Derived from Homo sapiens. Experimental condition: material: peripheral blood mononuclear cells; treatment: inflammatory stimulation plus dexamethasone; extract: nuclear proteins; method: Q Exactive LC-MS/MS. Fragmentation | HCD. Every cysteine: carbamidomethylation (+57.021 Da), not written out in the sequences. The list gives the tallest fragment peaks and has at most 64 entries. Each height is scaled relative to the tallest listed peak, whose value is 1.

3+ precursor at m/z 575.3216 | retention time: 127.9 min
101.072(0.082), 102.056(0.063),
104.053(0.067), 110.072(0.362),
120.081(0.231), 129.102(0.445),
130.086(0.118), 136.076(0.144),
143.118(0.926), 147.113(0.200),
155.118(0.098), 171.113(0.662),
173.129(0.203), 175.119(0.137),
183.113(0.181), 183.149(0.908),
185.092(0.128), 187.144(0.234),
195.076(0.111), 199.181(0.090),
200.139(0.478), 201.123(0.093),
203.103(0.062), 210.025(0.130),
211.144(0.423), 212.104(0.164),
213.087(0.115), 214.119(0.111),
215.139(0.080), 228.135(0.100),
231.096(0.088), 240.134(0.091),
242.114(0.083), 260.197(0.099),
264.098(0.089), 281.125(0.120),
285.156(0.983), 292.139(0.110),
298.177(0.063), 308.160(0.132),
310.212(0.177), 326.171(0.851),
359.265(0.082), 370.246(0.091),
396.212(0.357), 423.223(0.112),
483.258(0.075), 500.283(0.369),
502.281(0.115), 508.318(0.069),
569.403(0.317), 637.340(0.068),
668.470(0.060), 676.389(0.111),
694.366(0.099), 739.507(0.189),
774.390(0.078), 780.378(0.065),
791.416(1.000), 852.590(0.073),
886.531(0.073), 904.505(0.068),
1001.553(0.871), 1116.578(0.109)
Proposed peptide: AVNIPLDPLPGHPLRD (99%)
Modified residues: none
Monoisotopic mass: 1722.9417 Da
Mass error: +0.7 ppm
Backbone bonds with an ion: 9 of 15
Protein match: Zinc finger CCCH domain-containing protein 4 (ZC3H4, Q9UPT8)
Protein positions: 936-951
Protein's organism: Homo sapiens
Order not shown by the fragments: A1-V2, I4-L6, P13-D16
Assignments:
101.072(0.082) (none), 102.056(0.063) (none),
104.053(0.067) (none), 110.072(0.362) (H immonium),
120.081(0.231) (none), 129.102(0.445) (none),
130.086(0.118) (none), 136.076(0.144) (none),
143.118(0.926) (a2), 147.113(0.200) (none),
155.118(0.098) (none), 171.113(0.662) (b2),
173.129(0.203) (none), 175.119(0.137) (none),
183.113(0.181) (none), 183.149(0.908) (int(IP-CO)),
185.092(0.128) (int(DP-CO)), 187.144(0.234) (none),
195.076(0.111) (none), 199.181(0.090) (none),
200.139(0.478) (int(NI-CO)), 201.123(0.093) (none),
203.103(0.062) (none), 210.025(0.130) (none),
211.144(0.423) (int(IP)), 212.104(0.164) (none),
213.087(0.115) (int(DP)), 214.119(0.111) (int(VN)),
215.139(0.080) (none), 228.135(0.100) (int(NI)),
231.096(0.088) (none), 240.134(0.091) (none),
242.114(0.083) (none), 260.197(0.099) (none),
264.098(0.089) (none), 281.125(0.120) (none),
285.156(0.983) (b3), 292.139(0.110) (int(PGH)),
298.177(0.063) (none), 308.160(0.132) (none),
310.212(0.177) (none), 326.171(0.851) (int(PLD)),
359.265(0.082) (none), 370.246(0.091) (none),
396.212(0.357) (y7 2+), 423.223(0.112) (int(PLDP)),
483.258(0.075) (y4-NH3), 500.283(0.369) (y4),
502.281(0.115) (int(PLPGH)), 508.318(0.069) (none),
569.403(0.317) (none), 637.340(0.068) (y5),
668.470(0.060) (none), 676.389(0.111) (none),
694.366(0.099) (y6), 739.507(0.189) (none),
774.390(0.078) (y7-NH3), 780.378(0.065) (none),
791.416(1.000) (y7), 852.590(0.073) (none),
886.531(0.073) (none), 904.505(0.068) (y8),
1001.553(0.871) (y9), 1116.578(0.109) (y10)